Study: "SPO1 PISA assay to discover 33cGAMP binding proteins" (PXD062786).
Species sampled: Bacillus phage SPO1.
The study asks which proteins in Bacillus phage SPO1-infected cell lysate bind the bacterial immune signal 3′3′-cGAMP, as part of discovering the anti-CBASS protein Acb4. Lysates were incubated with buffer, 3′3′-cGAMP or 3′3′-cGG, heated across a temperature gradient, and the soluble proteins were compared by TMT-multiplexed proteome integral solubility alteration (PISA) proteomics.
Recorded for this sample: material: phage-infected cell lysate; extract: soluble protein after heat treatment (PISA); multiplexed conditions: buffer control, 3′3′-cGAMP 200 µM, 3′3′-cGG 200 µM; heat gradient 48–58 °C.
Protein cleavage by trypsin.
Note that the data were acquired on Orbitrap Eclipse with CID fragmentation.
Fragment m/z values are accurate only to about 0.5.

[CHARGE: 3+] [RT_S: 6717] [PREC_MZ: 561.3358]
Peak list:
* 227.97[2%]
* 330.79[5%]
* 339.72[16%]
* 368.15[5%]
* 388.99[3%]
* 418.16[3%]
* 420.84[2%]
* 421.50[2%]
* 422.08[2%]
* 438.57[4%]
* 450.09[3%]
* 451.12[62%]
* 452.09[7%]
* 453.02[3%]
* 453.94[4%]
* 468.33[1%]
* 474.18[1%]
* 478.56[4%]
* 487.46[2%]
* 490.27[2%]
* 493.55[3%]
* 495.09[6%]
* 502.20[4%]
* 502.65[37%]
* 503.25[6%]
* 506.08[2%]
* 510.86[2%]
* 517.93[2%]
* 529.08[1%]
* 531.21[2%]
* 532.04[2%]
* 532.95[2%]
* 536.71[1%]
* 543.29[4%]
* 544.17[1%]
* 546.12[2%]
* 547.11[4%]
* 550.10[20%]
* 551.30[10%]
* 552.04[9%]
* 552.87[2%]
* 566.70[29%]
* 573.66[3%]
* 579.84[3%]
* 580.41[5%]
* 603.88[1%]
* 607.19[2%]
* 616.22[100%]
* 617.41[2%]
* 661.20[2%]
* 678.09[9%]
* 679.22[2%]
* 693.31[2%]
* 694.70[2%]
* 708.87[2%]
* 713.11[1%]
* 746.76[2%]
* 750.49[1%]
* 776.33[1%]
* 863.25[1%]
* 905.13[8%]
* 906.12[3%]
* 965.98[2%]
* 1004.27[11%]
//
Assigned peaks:
y1 +K[+304.2071]	451.12
y2 +V	550.10
y3 +Q	678.09
y3++	339.72
b1 +[+304.2071]-L	418.16
b6	905.13
b7 +V	1004.27
b7++	502.65
b8++ +Q	566.70
b9++ +V	616.22
b7-H2O++	493.55
y1 M+1	452.09
y2 M+1	551.30
y3 M+1	679.22
b6 M+1	906.12
First choice: [+304.2071]-LSVGDEVQVK[+304.2071] (confident, 99%)
Modified residues: a TMTpro tag on the N-terminus and a TMTpro tag on K10
Elemental formula: C62[13C]14H130N14[15N]4O23
Theoretical neutral mass: 1680.9907 Da
Error: -3.1 ppm
Order not fixed by the main ion series: S2-E6